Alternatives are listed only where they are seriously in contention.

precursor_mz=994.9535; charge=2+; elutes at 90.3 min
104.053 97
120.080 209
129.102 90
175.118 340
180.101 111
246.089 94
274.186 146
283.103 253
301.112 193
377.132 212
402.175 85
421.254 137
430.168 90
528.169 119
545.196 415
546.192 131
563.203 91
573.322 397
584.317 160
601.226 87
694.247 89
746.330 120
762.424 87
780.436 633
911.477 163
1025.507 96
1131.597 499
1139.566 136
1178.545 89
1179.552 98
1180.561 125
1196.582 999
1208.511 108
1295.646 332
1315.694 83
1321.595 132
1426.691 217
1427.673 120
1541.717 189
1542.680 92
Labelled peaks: {"175.12": "y1 +R", "274.19": "y2 +V", "421.25": "y3 +F", "911.48": "y7", "1139.57": "y9 +NN", "1196.58": "y10 +G", "1295.65": "y11 +V", "1426.69": "y12 +M", "1541.72": "y13 +D", "301.11": "b3 +EGN", "563.20": "b5 +FD", "694.25": "b6 +M", "1179.55": "y10-NH3", "283.10": "b3-H2O", "430.17": "b4-H2O", "545.20": "b5-H2O", "104.05": "immonium M", "120.08": "immonium F", "1180.56": "y10-NH3 iso1"}
Leading candidate: EGNFDMVGNNM[Oxidation]PVFFVR
Confidence: 65%
Next best: EGNFDMVGNNMP[Oxidation]VFFVR (confidence 30%)
The doubt is over which residue is modified.
Precursor neutral mass: 1987.892 Da
Apparently also in the isolation window: NMMIGQAIPSNFIPSIEK, charge 2, m/z 995.51; its peaks: b2 246.09, b3 377.13, y5 573.32, b7 746.33, y10 1131.60

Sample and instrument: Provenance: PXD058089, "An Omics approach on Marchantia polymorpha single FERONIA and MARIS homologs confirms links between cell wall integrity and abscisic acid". Sample source (organism): Marchantia polymorpha. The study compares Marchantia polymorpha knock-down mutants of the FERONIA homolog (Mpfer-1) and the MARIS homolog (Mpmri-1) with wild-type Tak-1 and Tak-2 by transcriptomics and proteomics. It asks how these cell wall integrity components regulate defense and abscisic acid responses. Experimental condition: run type: fraction series; material: thallus with rhizoids; pooled conditions: Tak-1, Tak-2, Mpfer-1, Mpmri-1; extract: strong cation exchange fractionation; fraction: SCX fraction 8. Protein cleavage by trypsin. How were the spectra acquired? On Q Exactive Plus, using HCD.